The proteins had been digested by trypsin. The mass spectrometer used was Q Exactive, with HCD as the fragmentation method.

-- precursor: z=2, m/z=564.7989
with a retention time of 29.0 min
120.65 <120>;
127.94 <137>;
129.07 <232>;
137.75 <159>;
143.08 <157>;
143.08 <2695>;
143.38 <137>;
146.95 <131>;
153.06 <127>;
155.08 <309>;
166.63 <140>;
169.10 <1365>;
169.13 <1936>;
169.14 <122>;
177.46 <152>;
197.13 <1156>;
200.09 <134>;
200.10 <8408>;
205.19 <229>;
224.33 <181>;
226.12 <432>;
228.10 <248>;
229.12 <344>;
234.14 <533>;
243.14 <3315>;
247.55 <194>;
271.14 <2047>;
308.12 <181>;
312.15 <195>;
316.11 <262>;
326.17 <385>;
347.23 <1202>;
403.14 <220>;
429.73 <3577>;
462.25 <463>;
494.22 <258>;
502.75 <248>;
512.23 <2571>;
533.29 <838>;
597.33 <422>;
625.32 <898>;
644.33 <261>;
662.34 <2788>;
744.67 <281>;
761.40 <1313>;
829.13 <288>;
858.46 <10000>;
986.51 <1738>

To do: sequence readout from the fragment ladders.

Since the precursor at m/z 564.7989 has charge 2+, its neutral mass is 1127.583 Da.

Reading from the C-terminal end, the y series starts at water plus a proton (19.018):
y2 234.14: +215.12 = a gap consistent with K + S
y3 347.23: +113.09 = L/I
y4 462.25: +115.02 = D
y5 533.29: +71.04 = A
y6 662.34: +129.05 = E
y7 761.40: +99.06 = V
y8 858.46: +97.06 = P
y(n) 986.51: +128.05 = a gap consistent with Q, or A + G
Step from the final y ion to the whole peptide (MH+): 142.08 = possibly A + A

b ladder, read from the N-terminal end, beginning with a proton (1.007):
b2 143.08: +142.07 = possibly A + A
b3 200.10: +57.02 = G
b4 271.14: +71.04 = A

Combined: [142.07]GAPVEADL[215.12]. These steps give only the mass of each gap. Read L as L or I.

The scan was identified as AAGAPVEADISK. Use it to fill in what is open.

AA accounts for the 142.07 gap (calc. 142.074).
SK accounts for the 215.12 gap (calc. 215.127).
Peptide mass: 1127.582 Da (calculated).

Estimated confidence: 99%
Matched peaks: int AG = 129.07 | b2 = 143.08 | int AP = 169.10 | int PV-CO = 169.13 | int PV = 197.13 | b3 = 200.10 | int GAP = 226.12 | int VE = 229.12 | y2 = 234.14 | a4 = 243.14 | b4 = 271.14 | int EAD = 316.11 | int PVE = 326.17 | y3 = 347.23 | y8(2+) = 429.73 | y4 = 462.25 | int PVEAD = 512.23 | y5 = 533.29 | int PVEADI = 625.32 | y6-H2O = 644.33 | y6 = 662.34 | y7 = 761.40 | y8 = 858.46 | y10 = 986.51